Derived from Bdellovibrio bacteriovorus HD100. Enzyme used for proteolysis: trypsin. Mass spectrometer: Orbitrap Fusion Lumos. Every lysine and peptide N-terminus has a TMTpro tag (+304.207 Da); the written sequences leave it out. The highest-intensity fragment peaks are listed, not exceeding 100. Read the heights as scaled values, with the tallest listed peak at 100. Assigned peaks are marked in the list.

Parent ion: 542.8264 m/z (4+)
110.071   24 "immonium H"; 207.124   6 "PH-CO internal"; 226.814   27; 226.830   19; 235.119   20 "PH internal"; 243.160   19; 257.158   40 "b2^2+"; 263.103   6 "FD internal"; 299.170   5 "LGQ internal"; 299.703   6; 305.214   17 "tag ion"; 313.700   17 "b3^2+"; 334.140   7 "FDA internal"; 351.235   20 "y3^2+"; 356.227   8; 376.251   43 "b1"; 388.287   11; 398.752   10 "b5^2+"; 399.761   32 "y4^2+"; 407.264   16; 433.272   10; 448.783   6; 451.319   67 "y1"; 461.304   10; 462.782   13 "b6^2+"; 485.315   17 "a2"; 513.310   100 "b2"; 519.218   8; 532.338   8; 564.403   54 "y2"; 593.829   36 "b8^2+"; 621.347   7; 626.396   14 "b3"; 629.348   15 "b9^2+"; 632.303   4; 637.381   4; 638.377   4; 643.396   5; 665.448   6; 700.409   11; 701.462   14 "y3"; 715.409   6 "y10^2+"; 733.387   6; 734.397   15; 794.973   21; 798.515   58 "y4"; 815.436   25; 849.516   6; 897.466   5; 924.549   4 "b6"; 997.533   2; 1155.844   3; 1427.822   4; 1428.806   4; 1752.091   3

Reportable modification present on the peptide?
No reportable modification.

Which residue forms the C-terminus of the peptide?
The residue is lysine (K).

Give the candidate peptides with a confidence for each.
{"AHILGQFDAIPHLK": 0.99}

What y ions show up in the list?
y1, y2, y3, y4 and y10.

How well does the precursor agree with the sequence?
Calculation gives m/z 542.8263, hence an error of +0.1 ppm.

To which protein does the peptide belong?
DUF3703 domain-containing protein (Bd2780, Q6MJJ7), residues 55 to 68.